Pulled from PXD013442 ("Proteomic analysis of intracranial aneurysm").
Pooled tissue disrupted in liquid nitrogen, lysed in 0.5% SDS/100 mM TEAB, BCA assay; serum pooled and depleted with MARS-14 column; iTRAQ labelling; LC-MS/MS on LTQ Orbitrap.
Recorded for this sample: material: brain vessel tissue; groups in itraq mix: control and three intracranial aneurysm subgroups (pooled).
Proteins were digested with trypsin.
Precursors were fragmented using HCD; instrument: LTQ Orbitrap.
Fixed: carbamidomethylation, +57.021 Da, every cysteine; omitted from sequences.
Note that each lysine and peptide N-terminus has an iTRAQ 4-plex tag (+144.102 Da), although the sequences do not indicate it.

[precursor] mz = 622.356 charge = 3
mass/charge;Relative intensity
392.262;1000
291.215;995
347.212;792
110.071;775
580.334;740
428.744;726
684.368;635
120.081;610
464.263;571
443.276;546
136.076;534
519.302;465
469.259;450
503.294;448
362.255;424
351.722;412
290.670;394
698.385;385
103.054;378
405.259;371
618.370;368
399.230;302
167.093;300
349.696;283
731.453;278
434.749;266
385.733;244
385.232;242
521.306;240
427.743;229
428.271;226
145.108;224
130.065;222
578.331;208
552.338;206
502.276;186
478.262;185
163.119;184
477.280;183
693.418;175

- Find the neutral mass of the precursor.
  1864.046 Da, i.e. (m/z − 1.00728) × 3.

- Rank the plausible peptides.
  #1 RPWNVASLIYETK 99%

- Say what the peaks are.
  136.076: immonium Y, 145.108: whole tag, 291.215: y1, 349.696: b4²⁺, 392.262: y2, 399.230: b5²⁺, 434.749: b6²⁺, 469.259: b7-H2O²⁺, 478.262: b7²⁺, 503.294: y3-H2O, 521.306: y3, 684.368: y4, 698.385: b4

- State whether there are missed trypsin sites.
  Zero missed sites.

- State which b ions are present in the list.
  b4, b5, b6 and b7.

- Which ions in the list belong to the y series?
  y1, y2, y3 and y4.

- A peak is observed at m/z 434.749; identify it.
  The ion b6²⁺ gives the peak at m/z 434.749; it corresponds to the first 6 residues (RPWNVA), charge 2+.